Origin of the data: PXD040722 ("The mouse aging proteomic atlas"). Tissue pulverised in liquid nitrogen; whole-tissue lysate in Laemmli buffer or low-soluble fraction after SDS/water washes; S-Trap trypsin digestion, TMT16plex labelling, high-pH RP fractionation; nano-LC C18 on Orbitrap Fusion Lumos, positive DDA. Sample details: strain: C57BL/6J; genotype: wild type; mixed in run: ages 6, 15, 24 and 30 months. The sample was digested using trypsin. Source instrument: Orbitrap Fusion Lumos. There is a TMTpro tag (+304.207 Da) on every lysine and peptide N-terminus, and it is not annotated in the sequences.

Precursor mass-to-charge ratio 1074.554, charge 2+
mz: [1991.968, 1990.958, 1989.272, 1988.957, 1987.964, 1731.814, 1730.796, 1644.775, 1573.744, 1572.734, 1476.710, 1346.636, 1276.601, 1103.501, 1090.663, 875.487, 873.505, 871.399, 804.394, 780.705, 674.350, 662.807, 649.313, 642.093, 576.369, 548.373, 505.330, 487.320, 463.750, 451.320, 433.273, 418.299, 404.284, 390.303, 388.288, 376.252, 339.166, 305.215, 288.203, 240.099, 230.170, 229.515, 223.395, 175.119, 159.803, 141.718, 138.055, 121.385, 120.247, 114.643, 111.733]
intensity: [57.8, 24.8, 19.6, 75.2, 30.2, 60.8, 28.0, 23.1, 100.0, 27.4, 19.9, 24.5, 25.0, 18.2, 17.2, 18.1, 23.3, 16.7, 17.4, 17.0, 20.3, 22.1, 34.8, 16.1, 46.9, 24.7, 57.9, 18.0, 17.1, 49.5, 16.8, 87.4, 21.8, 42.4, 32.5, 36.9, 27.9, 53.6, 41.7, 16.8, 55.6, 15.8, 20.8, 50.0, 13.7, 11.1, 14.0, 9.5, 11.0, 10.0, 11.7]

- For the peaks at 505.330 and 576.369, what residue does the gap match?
  Between the peaks lies a gap of 71.039, matching alanine (A), for which the residue mass is 71.037.

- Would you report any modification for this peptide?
  None to report.

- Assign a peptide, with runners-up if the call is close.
  LSAPEALTEEEQEELR
Posterior probability: 99%
Next best: none

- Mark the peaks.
  175.119 y1, 288.203 y2, 674.350 y5, 1346.636 y11, 1572.734 y13, 1730.796 y15, 418.299 b1, 505.330 b2, 576.369 b3, 873.505 b6, 487.320 b2-H2O, 390.303 a1, 548.373 a3, 305.215 whole tag

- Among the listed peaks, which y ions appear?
  y1, y2, y5, y11, y13 and y15.

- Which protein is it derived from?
  Tumor protein D52 (Tpd52, Q62393), residues 64 to 79.

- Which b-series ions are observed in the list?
  b1, b2, b3 and b6.

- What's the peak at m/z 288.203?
  The ion y2 gives the peak at m/z 288.203; it corresponds to the last 2 residues (LR), charge 1+.